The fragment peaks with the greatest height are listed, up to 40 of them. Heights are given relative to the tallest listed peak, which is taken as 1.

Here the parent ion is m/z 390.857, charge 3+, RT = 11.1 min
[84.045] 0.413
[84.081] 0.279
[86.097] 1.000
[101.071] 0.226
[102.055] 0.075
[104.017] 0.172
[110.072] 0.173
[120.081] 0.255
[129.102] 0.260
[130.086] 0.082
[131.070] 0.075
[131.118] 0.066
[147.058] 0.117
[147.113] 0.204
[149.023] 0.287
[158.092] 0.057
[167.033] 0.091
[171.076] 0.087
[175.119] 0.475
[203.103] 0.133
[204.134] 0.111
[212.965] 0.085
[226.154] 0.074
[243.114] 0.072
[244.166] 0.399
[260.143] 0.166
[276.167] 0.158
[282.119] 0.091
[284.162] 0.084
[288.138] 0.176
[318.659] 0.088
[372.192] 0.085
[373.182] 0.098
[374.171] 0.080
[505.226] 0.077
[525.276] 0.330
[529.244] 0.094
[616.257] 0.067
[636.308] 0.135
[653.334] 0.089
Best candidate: LC[Propionamide]TEQGSHPK [99%]
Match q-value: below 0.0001; Protein match: Myosin-11 (MYH11, A0A3Q1LWN6); Neutral mass: 1169.549 Da; Order taken from the database: T3-E4, G6-H8
Peaks accounted for: E-H2O immonium = 84.05 | K-NH3 immonium = 84.08 | L/I immonium = 86.10 | Q immonium = 101.07 | E immonium = 102.06 | H immonium = 110.07 | y1-H2O = 129.10 | y1-NH3 = 130.09 | y1 = 147.11 | y2-H2O = 226.15 | y2 = 244.17 | a2 = 260.14 | GSH internal = 282.12 | b2 = 288.14 | y6-NH3++ = 318.66 | y5 = 525.28 | y9++ = 529.24 | y6-NH3 = 636.31 | y6 = 653.33

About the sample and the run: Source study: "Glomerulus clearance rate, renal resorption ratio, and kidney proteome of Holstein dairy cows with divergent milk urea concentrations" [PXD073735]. Source organism: Bos taurus. Experimental condition: strain: German Holstein; material: kidney cortex and medulla; medium: total mixed ration, 15% crude protein. Enzymatic digestion was performed using trypsin. Data acquired on Q Exactive HF.